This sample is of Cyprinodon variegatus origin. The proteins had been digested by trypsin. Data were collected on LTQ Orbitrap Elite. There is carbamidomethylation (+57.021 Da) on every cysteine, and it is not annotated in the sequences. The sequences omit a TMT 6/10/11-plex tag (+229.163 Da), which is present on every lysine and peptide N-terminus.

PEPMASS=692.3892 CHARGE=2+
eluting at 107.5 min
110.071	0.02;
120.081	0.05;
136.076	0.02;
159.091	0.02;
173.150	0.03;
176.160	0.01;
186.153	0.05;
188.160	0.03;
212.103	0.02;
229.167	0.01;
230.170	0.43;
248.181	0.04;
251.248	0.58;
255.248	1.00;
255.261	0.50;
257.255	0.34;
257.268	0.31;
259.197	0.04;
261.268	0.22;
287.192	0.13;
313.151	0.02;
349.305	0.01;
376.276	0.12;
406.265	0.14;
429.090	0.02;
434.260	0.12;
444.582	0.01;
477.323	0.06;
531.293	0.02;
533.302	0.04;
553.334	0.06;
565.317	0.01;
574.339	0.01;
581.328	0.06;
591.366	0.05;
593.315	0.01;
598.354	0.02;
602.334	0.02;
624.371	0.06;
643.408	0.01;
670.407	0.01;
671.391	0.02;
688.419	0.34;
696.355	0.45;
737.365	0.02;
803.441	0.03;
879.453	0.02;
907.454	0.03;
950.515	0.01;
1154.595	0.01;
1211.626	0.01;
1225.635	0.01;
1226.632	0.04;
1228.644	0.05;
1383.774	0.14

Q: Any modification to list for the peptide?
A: No modifications to list.

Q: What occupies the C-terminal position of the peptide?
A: It is lysine (K).

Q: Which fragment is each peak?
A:
m/z 376.276: y1 +K
m/z 477.323: y2 +T
m/z 591.366: y3 +N
m/z 688.419: y4 +P
m/z 803.441: y5 +D
m/z 950.515: y6 +F
m/z 287.192: b1 +G
m/z 434.260: b2 +F
m/z 581.328: b3 +F
m/z 696.355: b4 +D
m/z 907.454: b6 +PN
m/z 574.339: y3-NH3
m/z 670.407: y4-H2O
m/z 671.391: y4-NH3
m/z 259.197: a1
m/z 406.265: a2
m/z 553.334: a3
m/z 879.453: a6
m/z 1383.774: parent
m/z 313.151: internal PNT
m/z 120.081: immonium F
m/z 230.170: intact tag

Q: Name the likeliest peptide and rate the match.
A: GFFDPNTK - 0.99

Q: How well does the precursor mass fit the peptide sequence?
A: Using the theoretical m/z of 692.3873, one obtains an error of +2.8 ppm.

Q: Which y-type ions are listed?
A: y1, y2, y3, y4, y5 and y6.

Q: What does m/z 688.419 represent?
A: The annotation at m/z 688.419 is y4, which stands for the last 4 residues (PNTK), charge 1+.